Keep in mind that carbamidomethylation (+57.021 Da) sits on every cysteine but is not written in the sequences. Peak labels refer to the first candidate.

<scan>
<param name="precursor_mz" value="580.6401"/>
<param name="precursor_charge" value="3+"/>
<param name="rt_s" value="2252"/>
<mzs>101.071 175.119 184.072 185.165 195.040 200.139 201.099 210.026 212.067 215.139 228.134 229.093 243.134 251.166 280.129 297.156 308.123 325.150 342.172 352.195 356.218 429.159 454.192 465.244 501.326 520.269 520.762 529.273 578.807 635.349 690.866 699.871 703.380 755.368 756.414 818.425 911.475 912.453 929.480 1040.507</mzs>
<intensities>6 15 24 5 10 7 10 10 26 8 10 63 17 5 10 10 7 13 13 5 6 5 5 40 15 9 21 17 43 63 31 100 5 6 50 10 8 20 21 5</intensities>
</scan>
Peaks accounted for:
699.871: y12^2
229.093: b2
635.349: y11^2
756.414: y13^2
578.807: y10^2
465.244: y8^2
690.866: y12-18^2
212.067: b2-17
520.762: y9-17^2
929.480: y8
912.453: y8-17
243.134: IE internal
529.273: y9^2
501.326: y4
175.119: y1
325.150: b3-17
201.099: a2
228.134: NI internal
520.269: y9-18^2
911.475: y8-18
215.139: IE-28 internal
200.139: NI-28 internal
101.071: immonium Q
356.218: IEL internal
454.192: b4-17
429.159: PESD internal
1040.507: y9-17
352.195: y6^2
703.380: y6
251.166: y4^2
Candidate peptides:
- NNIELVQPESDAVRR (99%)
Modifications: none; Formula: C72H122N24O26; Calculated monoisotopic mass: 1738.8962 Da; Precursor mass error: +1.3 ppm; Intensity explained: 86%; Order taken from the database: P8-E9, S10-D11, A12-R14

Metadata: Cleaved with trypsin. The measurements used Q Exactive as the mass spectrometer and HCD for fragmentation.